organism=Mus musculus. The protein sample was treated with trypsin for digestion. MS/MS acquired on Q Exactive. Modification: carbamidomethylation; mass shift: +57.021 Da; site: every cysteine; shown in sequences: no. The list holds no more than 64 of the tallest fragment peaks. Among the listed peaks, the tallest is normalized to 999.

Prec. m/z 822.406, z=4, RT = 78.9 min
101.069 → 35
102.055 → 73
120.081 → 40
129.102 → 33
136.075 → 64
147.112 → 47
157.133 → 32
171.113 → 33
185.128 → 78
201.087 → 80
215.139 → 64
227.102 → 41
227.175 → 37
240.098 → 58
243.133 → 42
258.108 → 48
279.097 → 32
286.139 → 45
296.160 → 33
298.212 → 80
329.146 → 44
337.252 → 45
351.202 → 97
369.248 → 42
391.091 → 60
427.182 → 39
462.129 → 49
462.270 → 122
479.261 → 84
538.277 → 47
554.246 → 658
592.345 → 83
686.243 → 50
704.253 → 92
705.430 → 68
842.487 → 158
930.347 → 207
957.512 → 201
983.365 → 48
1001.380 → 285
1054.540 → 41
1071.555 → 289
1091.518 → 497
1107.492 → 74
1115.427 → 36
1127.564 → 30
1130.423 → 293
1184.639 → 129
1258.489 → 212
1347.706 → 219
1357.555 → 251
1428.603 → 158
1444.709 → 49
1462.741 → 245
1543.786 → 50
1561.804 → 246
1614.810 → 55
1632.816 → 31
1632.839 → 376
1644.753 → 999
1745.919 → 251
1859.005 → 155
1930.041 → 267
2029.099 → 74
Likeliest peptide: ELACDDPEAEQVALLAVDYLNN(+0.98)HLLQGFK
ID confidence: 95%
Other contenders: none
Chemical formula: C145H224N36O49S
Monoisotopic mass: 3285.5864 Da
Explained intensity: 70%
Bond coverage: 22 of 28
Fragment annotation: 147.112: y1, 351.202: y3, 479.261: y4, 592.345: y5, 705.430: y6, 842.487: y7, 957.512: y8, 1071.555: y9, 1184.639: y10, 1347.706: y11, 1462.741: y12, 1561.804: y13, 1632.839: y14, 1745.919: y15, 1859.005: y16, 1930.041: y17, 2029.099: y18, 243.133: b2, 704.253: b6, 930.347: b8, 1001.380: b9, 1130.423: b10, 1258.489: b11, 1357.555: b12, 1428.603: b13, 129.102: y1-H2O, 1054.540: y9-NH3, 1444.709: y12-H2O, 1543.786: y13-H2O, 1614.810: y14-H2O, 296.160: b3-H2O, 686.243: b6-H2O, 983.365: b9-H2O, 102.055: a1, 215.139: a2, 157.133: int LA-CO, 171.113: int VA, 185.128: int LA, 201.087: int EA, 227.102: int PE, 227.175: int LL, 240.098: int EQ-H2O, 258.108: int EQ, 279.097: int DY, 286.139: int AVD, 298.212: int ALL, 329.146: int AEQ, 369.248: int ALLA, 391.091: int CDD, 427.182: int PEAE, 462.129: int ACDD, 120.081: F immonium, 136.075: Y immonium